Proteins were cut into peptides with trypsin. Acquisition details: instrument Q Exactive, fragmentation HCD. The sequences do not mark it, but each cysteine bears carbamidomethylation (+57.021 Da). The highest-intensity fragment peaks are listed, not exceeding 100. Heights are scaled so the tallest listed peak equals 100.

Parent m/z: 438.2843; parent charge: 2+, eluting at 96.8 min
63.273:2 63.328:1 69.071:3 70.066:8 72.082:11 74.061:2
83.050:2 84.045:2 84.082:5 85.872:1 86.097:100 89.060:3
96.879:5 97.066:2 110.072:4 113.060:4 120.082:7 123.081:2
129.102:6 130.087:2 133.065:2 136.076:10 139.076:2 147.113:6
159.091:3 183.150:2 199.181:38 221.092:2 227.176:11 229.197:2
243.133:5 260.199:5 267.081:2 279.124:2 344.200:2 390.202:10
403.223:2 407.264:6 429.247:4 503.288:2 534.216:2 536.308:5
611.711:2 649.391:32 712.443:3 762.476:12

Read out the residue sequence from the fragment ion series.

Precursor (2+) at m/z 438.2843: neutral mass 874.554 Da.

The y series goes from the C-terminus, and its starting value is water plus a proton (19.018):
y1 147.113: +128.095 = K
y2 260.199: +113.086 = L/I
y3 407.264: +147.065 = F
y4 536.308: +129.044 = E
y5 649.391: +113.083 = L/I
y6 762.476: +113.085 = L/I
Mass difference, last y ion to MH+: 113.09 = L/I

Result: ILIEFIK, 874.553 Da (calculated). Note that the steps do not separate L from I.

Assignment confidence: 0.99
Annotation:
84.045,imm E-H2O
84.082,imm K-NH3
86.097,imm L/I
120.082,imm F
129.102,y1-H2O
130.087,y1-NH3
147.113,y1
199.181,a2
227.176,b2
243.133,IE internal
260.199,y2
390.202,IEF internal
407.264,y3
503.288,LIEF internal
536.308,y4
649.391,y5
762.476,y6